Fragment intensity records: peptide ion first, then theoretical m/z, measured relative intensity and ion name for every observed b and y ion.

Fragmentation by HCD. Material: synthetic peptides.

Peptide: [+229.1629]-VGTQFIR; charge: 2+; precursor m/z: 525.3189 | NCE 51
175.119 100 y1
288.203 11 y2
329.239 36 b1
386.260 44 b2
435.271 7 y3
487.308 63 b3
563.330 4 y4
615.366 51 b4
664.378 3 y5
721.399 9 y6
762.435 3 b5

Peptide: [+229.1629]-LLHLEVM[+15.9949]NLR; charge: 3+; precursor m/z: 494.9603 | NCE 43
175.119 13 y1
288.203 4 y2
297.202 36 b3++
343.254 55 b1
353.744 6 b4++
402.246 6 y3
418.266 14 b5++
456.338 100 b2
467.800 2 b6++
541.318 2 b7++
549.281 2 y4
593.397 28 b3
648.350 2 y5
706.481 1 b4
777.392 2 y6

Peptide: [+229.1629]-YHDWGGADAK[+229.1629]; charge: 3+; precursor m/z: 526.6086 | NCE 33
224.160 1 y2++
265.650 27 b2++
281.674 2 y3++
323.163 71 b3++
376.276 56 y1
393.234 15 b1
416.203 32 b4++
444.714 84 b5++
447.313 100 y2
467.253 2 y7++
473.224 88 b6++
508.743 13 b7++
530.292 29 b2
562.340 81 y3
566.256 24 b8++
593.296 1 y9++
601.775 1 b9++
633.377 25 y4
645.319 98 b3
690.398 41 y5
747.420 71 y6
831.399 4 b4
888.420 5 b5
933.499 5 y7
945.442 4 b6

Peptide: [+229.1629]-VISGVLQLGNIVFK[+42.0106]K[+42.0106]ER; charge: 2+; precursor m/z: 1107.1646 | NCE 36
175.119 29 y1
304.162 4 y2
329.239 100 b1
442.323 42 b2
474.267 8 y3
529.355 25 b3
586.376 48 b4
644.373 12 y4
685.445 48 b5
791.441 15 y5
798.529 27 b6
890.509 10 y6
926.587 27 b7
1003.594 6 y7
1039.671 8 b8
1096.693 3 b9
1117.636 5 y8
1174.658 23 y9
1210.736 8 b10
1287.742 18 y10
1323.820 5 b11
1415.801 12 y11
1422.888 3 b12
1528.885 13 y12
1627.953 3 y13
1684.974 5 y14
1772.006 7 y15
1885.091 5 y16

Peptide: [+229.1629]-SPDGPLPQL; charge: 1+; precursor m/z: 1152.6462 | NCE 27
317.202 12 b1
357.213 21 y3
529.282 100 b3
567.350 2 y5
586.303 11 b4
624.372 6 y6
683.356 6 b5
796.440 84 b6
836.451 59 y8
893.493 3 b7
1021.552 18 b8

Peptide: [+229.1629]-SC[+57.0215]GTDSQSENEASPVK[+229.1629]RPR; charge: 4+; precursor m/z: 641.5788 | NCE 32
175.119 2 y1
272.172 4 y2
317.202 3 b1
327.889 6 y6+++
356.900 5 y7+++
380.579 15 y8+++
423.593 4 y9+++
461.607 23 y10+++
477.233 7 b2
491.330 11 y6++
504.621 9 y11+++
533.632 27 y12+++
534.846 15 y7++
570.364 33 y8++
576.318 8 y13+++
605.329 51 y14+++
634.885 25 y9++
635.302 18 b4
643.671 8 y15+++
677.354 1 y16+++
691.907 66 y10++
696.361 2 y17+++
749.704 5 y18+++
750.329 67 b5
756.428 40 y11++
764.715 6 b17+++
797.065 6 b18+++
799.944 100 y12++
837.361 22 b6
863.974 12 y13++
907.490 8 y14++
965.003 5 y15++
965.420 16 b7
1044.038 1 y17++
1052.452 6 b8
1181.494 7 b9
1295.537 1 b10
1424.580 2 b11

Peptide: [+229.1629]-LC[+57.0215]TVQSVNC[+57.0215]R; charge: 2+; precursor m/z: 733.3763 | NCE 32
175.119 69 y1
335.150 6 y2
343.254 57 b1
449.193 15 y3
503.285 28 b2
548.261 7 y4
604.333 25 b3
635.293 26 y5
703.401 45 b4
763.352 25 y6
831.460 39 b5
862.420 23 y7
918.492 39 b6
963.468 32 y8
1017.560 23 b7
1123.498 100 y9
1131.603 21 b8

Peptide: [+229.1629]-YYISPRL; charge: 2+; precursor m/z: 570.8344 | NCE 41
385.256 14 y3
393.234 54 b1
472.288 15 y4
505.287 12 b6++
556.297 100 b2
585.372 8 y5
669.381 59 b3
748.435 22 y6
756.413 54 b4

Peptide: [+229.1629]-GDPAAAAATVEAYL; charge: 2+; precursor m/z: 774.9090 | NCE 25
295.165 77 y2
366.202 15 y3
402.219 23 b2
495.245 15 y4
570.308 15 b4
641.346 23 b5
712.383 69 b6
783.420 62 b7
854.457 100 b8
955.505 69 b9
1054.573 38 b10
1183.616 38 b11
1254.653 46 b12

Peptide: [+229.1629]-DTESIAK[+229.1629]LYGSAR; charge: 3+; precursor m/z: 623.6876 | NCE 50
175.119 100 y1
246.156 14 y2
333.188 6 y3
345.197 65 b1
390.210 20 y4
446.245 32 b2
547.830 2 y8++
553.273 22 y5
575.287 70 b3
602.353 22 b7++
658.895 3 b8++
662.319 95 b4
666.357 16 y6
775.404 35 b5
846.441 32 b6
1023.615 2 y7
1094.652 4 y8
1294.768 2 y10

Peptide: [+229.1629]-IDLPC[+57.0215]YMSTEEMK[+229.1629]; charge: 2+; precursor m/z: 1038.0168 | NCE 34
343.254 19 b1
376.276 25 y1
458.281 100 b2
507.316 17 y2
571.365 41 b3
636.359 11 y3
668.418 3 b4
752.838 2 y10++
765.401 5 y4
828.449 6 b5
866.449 5 y5
953.481 12 y6
991.512 5 b6
1084.522 8 y7
1122.552 4 b7
1209.585 2 b8
1247.585 4 y8
1407.616 2 y9
1439.675 2 b10
1504.668 21 y10
1568.717 3 b11
1617.752 6 y11
1699.758 2 b12
1732.779 2 y12

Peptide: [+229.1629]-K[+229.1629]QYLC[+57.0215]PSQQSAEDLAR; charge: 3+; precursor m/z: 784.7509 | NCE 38
175.119 85 y1
246.156 11 y2
294.218 13 b1++
358.247 45 b2++
359.240 100 y3
439.779 85 b3++
474.267 25 y4
496.321 60 b4++
576.336 70 b5++
587.428 16 b1
601.294 5 y11++
603.310 10 y5
668.378 15 b7++
674.347 17 y6
715.487 12 b2
732.408 12 b8++
761.379 34 y7
796.437 5 b9++
878.550 14 b3
889.437 17 y8
991.634 14 b4
1017.496 10 y9
1089.567 22 b15++
1104.528 12 y10
1151.665 10 b5
1201.581 36 y11
1361.611 7 y12

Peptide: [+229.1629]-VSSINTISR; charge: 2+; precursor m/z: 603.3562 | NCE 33
175.119 100 y1
262.151 13 y2
329.239 65 b1
375.235 6 y3
476.283 9 y4
503.303 23 b3
590.326 13 y5
616.387 34 b4
703.410 8 y6
730.430 34 b5
790.442 15 y7
831.477 48 b6
877.474 62 y8
944.561 17 b7
1031.593 21 b8

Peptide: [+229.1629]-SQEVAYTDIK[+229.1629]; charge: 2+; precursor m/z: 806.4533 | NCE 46
317.202 42 b1
376.276 35 y1
445.261 44 b2
489.360 37 y2
574.303 100 b3
604.387 5 y3
673.372 40 b4
705.434 6 y4
744.409 26 b5
868.498 2 y5
907.472 4 b6
939.535 2 y6
1008.520 1 b7
1123.547 4 b8